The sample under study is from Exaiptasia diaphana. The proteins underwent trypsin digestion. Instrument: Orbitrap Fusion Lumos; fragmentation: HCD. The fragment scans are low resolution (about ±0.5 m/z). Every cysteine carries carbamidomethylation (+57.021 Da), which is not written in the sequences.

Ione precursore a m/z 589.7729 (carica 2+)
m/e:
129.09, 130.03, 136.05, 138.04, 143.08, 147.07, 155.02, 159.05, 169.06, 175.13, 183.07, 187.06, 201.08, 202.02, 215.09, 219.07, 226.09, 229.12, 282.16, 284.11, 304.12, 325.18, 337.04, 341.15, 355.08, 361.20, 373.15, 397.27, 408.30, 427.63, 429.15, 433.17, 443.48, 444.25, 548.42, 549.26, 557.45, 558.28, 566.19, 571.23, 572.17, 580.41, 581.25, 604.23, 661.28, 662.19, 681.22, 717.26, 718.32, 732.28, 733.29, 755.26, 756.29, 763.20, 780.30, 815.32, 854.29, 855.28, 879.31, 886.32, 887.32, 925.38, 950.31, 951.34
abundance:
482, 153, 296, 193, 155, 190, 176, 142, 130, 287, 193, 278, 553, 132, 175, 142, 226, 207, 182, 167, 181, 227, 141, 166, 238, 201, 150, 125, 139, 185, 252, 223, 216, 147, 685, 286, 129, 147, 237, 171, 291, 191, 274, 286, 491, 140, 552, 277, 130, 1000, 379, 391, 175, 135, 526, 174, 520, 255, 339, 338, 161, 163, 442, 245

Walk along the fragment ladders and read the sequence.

Taking the precursor at m/z 589.7729 with its charge of 2+, we get a neutral mass of 1177.531 Da.

y series, read from the C-terminus, starting from water plus a proton (19.018):
y1 175.13: +156.11 = R
y2 304.12: +128.99 = E
y3 433.17: +129.05 = E
y5 661.28: +228.11 = perhaps D + L/I, or E + V, or M + P, or N + N (order unknown)
y6 732.28: +71.00 = A
y7 879.31: +147.03 = perhaps F, or M(+15.99)
y8 950.31: +71.00 = A
How far from the last y ion to MH+? 228.23 = perhaps D + L/I, or E + V, or M + P, or N + N (order unknown)

From these steps alone: [228.23]A[147.03]A[228.11]EER.

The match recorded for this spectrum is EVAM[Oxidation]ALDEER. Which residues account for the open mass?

228.23: EV, 228.111 by calculation
147.03: M[Oxidation], 147.035 by calculation
228.11: LD, 228.111 by calculation
The whole peptide comes to 1177.529 Da, against 1177.531 measured.

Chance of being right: 0.99
Peak assignments: 732.28: y6; 201.08: a2; 661.28: y5; 950.31: y8; 733.29: y6 iso1; 879.31: y7; 175.13: y1; 429.15: b4-H2O; 951.34: y8 iso1; 433.17: y3; 229.12: b2; 282.16: b3-H2O; 304.12: y2; 662.19: y5 iso1